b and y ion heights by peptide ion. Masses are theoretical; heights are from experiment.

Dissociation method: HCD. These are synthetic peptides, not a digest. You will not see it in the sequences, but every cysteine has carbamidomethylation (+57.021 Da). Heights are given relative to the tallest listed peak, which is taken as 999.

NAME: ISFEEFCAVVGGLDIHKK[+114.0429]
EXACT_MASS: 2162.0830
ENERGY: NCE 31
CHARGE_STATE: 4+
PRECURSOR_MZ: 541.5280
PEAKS
201.123, 100 b2
261.156, 80 y1
320.200, 40 y4^2
360.877, 30 y9^3
377.714, 30 y5^2
389.251, 120 y2
393.900, 20 y10^3
434.256, 60 y6^2
462.767, 200 y7^2
470.922, 30 y12^3
477.234, 30 b4
491.277, 909 y8^2
526.310, 150 y3
540.812, 999 y9^2
590.346, 270 y10^2
606.277, 110 b5
625.864, 220 y11^2
639.394, 90 y4
705.880, 60 y12^2
753.345, 70 b6
754.421, 140 y5
779.414, 40 y13^2
843.935, 40 y14^2
867.505, 30 y6
908.457, 40 y15^2
913.376, 40 b7
924.526, 40 y7
981.548, 190 y8
984.413, 80 b8
1080.616, 50 y9
1083.482, 20 b9
//

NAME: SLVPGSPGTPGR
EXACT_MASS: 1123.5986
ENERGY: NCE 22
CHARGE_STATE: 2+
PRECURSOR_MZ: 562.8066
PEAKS
201.123, 160 b2
300.192, 160 b3
329.193, 10 y3
413.214, 999 y9^2
462.749, 140 y10^2
541.298, 20 b6
584.315, 50 y6
728.369, 10 y8
825.421, 400 y9
//

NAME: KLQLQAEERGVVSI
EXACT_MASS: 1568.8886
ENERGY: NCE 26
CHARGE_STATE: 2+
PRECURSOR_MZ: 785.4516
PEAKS
132.102, 20 y1
219.134, 150 y2
242.186, 90 b2
318.202, 40 y3
370.245, 130 b3
483.329, 120 b4
548.809, 40 b9^2
577.320, 40 b10^2
611.388, 60 b5
626.854, 529 b11^2
630.393, 70 y6
664.862, 50 y12^2
676.388, 999 b12^2
682.425, 40 b6
719.904, 400 b13^2
721.404, 40 y13^2
759.436, 120 y7
811.467, 50 b7
888.479, 120 y8
940.510, 30 b8
959.516, 270 y9
1087.574, 220 y10
1096.611, 10 b9
1200.658, 190 y11
1252.701, 40 b11
1328.717, 140 y12
1441.801, 50 y13
//

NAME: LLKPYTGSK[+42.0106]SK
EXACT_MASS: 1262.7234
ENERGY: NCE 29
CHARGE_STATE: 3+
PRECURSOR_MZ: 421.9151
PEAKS
147.113, 50 y1
227.175, 140 b2
234.145, 140 y2
246.145, 40 y4^2
274.656, 30 y5^2
325.179, 30 y6^2
355.270, 10 b3
358.721, 10 b6^2
404.250, 180 y3
452.323, 20 b4
455.237, 549 y8^2
491.282, 220 y4
519.285, 699 y9^2
548.304, 779 y5
575.827, 100 y10^2
615.386, 70 b5
649.352, 440 y6
716.434, 10 b6
812.415, 160 y7
909.468, 999 y8
//

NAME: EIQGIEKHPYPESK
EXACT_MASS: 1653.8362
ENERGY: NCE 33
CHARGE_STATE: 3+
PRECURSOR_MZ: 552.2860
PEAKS
147.113, 160 y1
234.145, 639 y2
243.134, 130 b2
360.682, 340 y6^2
363.187, 30 y3
428.214, 20 b4
429.211, 110 y7^2
460.240, 999 y4
493.259, 100 y8^2
557.780, 170 y9^2
614.322, 90 y10^2
623.304, 150 y5
642.833, 819 y11^2
706.862, 240 y12^2
720.356, 649 y6
754.873, 30 b13^2
763.404, 20 y13^2
857.415, 210 y7
935.495, 80 b8
985.510, 70 y8
1114.553, 80 y9
//

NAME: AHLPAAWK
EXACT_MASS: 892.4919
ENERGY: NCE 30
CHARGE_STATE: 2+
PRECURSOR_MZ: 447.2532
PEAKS
147.113, 130 y1
209.103, 999 b2
322.187, 460 b3
333.192, 190 y2
404.229, 110 y3
411.735, 190 y7^2
475.266, 50 y4
490.277, 30 b5
561.314, 100 b6
572.319, 689 y5
685.403, 420 y6
747.394, 20 b7
//

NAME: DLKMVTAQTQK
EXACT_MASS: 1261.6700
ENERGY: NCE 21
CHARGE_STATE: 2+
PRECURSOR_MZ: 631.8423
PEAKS
488.254, 400 b4
517.787, 999 y9^2
574.329, 999 y10^2
587.322, 400 b5
676.362, 599 y6
775.431, 599 y7
906.471, 799 y8
//